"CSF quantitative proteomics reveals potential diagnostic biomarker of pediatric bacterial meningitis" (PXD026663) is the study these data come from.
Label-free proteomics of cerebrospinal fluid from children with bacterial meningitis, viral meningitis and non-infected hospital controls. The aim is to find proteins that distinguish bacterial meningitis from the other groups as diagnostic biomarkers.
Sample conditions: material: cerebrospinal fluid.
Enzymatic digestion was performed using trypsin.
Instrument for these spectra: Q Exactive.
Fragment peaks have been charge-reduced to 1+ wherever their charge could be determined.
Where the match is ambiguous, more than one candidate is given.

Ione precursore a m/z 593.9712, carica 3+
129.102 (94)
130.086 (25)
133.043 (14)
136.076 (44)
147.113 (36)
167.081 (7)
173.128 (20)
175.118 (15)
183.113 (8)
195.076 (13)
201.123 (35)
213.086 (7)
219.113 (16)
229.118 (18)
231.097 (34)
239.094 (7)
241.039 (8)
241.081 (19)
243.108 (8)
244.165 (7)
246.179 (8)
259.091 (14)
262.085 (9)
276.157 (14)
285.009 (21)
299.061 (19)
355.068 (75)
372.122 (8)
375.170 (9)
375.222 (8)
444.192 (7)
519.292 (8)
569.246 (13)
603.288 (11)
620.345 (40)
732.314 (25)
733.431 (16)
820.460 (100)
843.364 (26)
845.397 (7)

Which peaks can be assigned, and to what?
y1 +K = 147.113; y2 +V = 246.179; y4 +C(cam)L = 519.292; y5 +T = 620.345; y6 +L = 733.431; y7 +S = 820.460; b2 +EE = 259.091; y1-H2O = 129.102; y1-NH3 = 130.086; b2-H2O = 241.081; b3-H2O = 372.122; b7-H2O = 843.364; a2 = 231.097; internal LTC(cam) = 375.170; C(cam) immonium = 133.043

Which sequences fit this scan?
EEMTKNQVSLTC(cam)LVK
How sure: 99%
Next best: none found

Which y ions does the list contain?
y1, y2, y4, y5, y6 and y7.

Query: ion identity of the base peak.
The m/z 820.460 peak is y7, meaning the last 7 residues (SLTCLVK), charge 1+.

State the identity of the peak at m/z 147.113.
The ion y1 gives the peak at m/z 147.113; it corresponds to the last residue (K), charge 1+.